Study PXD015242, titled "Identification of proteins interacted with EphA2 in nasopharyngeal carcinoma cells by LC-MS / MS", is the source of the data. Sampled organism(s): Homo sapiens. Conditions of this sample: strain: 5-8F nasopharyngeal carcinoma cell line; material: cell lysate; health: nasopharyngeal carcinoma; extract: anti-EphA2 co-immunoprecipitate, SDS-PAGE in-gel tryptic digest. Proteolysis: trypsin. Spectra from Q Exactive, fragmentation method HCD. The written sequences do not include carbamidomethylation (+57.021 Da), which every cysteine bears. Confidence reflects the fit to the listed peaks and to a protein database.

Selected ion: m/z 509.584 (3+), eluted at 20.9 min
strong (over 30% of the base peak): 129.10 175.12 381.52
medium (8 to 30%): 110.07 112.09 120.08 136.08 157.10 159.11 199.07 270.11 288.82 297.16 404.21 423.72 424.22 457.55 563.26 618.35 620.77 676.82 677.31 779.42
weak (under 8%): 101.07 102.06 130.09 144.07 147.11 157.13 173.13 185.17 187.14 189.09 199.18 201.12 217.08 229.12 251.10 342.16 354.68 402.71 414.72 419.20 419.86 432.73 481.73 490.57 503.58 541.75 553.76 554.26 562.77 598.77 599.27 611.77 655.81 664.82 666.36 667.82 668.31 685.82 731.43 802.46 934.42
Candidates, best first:
* GVIDYDRDRFDR	very likely, 90%
Modifications: none | Elemental formula: C65H99N21O22 | Theoretical neutral mass: 1525.7274 Da | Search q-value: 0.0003 | Neutral mass: 1525.730 Da | Order not fixed by the main ion series: D4-D6, R9-D11
Peak assignments: 112.09: immonium R-NH3, 120.08: immonium F, 129.10: a2, 136.08: immonium Y, 157.10: b2, 175.12: y1, 201.12: int(ID-CO), 229.12: int(ID), 297.16: y4^2+, 354.68: y5^2+, 419.20: y3-H2O, 419.86: y9^3+, 423.72: y6-H2O^2+, 424.22: y6-H2O^2+ isotope, 432.73: y6^2+, 457.55: y10^3+, 481.73: y7-NH3^2+, 490.57: y11^3+, 503.58: precursor-H2O^3+, 562.77: y8-H2O^2+, 563.26: y8-NH3^2+, 620.77: y9-NH3^2+, 668.31: b11-NH3^2+, 676.82: b11^2+, 677.31: y10-NH3^2+, 685.82: y10^2+, 934.42: b8